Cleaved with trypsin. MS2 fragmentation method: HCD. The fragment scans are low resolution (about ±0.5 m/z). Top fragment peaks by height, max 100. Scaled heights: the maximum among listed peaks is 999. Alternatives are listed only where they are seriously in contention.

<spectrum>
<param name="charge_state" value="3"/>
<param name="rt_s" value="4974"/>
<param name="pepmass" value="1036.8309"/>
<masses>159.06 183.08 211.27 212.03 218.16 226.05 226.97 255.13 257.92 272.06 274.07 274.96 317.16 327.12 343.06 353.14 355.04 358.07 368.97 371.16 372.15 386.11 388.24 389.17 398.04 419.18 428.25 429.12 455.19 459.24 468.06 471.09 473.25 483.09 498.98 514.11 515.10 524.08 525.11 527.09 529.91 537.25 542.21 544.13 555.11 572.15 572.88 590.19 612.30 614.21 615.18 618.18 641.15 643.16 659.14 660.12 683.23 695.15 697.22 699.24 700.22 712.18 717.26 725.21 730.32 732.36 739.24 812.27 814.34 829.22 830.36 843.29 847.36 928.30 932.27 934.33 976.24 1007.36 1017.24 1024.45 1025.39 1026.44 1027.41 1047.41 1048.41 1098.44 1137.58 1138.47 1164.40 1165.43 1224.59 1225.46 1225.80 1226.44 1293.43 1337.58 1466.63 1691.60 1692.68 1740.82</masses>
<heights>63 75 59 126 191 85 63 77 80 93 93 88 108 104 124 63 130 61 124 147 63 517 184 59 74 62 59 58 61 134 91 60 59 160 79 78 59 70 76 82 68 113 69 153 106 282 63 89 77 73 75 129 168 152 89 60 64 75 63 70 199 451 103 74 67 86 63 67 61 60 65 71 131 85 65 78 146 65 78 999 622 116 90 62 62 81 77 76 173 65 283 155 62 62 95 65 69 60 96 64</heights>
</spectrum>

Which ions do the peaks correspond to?
mz,ion
272.06,y2 +PR
386.11,y3 +N
483.09,y4 +P
643.16,y5 +C[Carbamidomethyl]
700.22,y6 +G
1024.45,y9 +PNL
1137.58,y10 +L
1224.59,y11 +S
1337.58,y12 +L
1466.63,y13 +E
274.07,b5²⁺
618.18,b6 +A
717.26,b7 +V
934.33,b9 +GC[Carbamidomethyl]
1047.41,b10 +I
255.13,y2-NH3
683.23,y6-NH3
1007.36,y9-NH3
699.24,b7-H2O
590.19,a6
1025.39,y9 13C
1225.46,y11 13C

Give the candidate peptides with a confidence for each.
TC[Carbamidomethyl]IDGAVGC[Carbamidomethyl]IPLC[Carbamidomethyl]PQELSLPNLGC[Carbamidomethyl]PNPR [secure, 99%]

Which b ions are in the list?
b5, b6, b7, b9 and b10.